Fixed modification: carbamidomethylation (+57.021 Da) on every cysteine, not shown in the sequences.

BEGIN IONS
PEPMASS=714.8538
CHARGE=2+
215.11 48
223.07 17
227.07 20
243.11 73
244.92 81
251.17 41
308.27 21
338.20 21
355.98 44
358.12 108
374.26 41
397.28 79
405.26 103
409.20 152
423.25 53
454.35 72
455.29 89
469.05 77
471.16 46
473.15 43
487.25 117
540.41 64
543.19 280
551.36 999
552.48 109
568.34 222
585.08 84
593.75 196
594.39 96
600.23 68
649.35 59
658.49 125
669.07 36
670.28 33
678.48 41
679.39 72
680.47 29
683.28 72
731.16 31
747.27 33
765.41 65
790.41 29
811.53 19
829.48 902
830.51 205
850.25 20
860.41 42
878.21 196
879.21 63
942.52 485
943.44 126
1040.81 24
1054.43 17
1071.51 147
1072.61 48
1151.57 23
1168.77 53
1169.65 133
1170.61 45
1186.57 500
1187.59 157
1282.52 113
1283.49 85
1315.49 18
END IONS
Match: IEDELDYPGHIK
Reliability: firm, 99%
Other possibilities: none
PTMs: none
Mass error: -0.1 ppm
Bonds covered: 9 of 11
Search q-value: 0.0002
Source protein: Ribonuclease Y (rny, O31774)
Ions assigned: 397.28 y(3) | 454.35 y(4) | 551.36 y(5) | 829.48 y(7) | 942.52 y(8) | 1071.51 y(9) | 1186.57 y(10) | 593.75 y(10)²⁺ | 658.49 y(11)²⁺ | 243.11 b(2) | 358.12 b(3) | 487.25 b(4) | 600.23 b(5) | 1282.52 b(11) | 811.53 y(7)-H2O | 1054.43 y(9)-NH3 | 649.35 y(11)-H2O²⁺ | 469.05 b(4)-H2O | 860.41 b(7)-H2O | 1151.57 b(10)-H2O | 215.11 a(2) | 1169.65 b(10) or y(10)-NH3 | 552.48 y(5)+i | 830.51 y(7)+i | 943.44 y(8)+i | 1072.61 y(9)+i | 1187.59 y(10)+i | 1283.49 b(11)+i

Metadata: Sample: Bacillus subtilis subsp. subtilis str. 168. The sample: strain: 168; material: cells; medium: LB; extract: anti-FLAG affinity pull-down, in-gel tryptic digest. Enzyme: trypsin. Measured on Q Exactive Plus. Expect fragment mass errors of up to 0.5 m/z.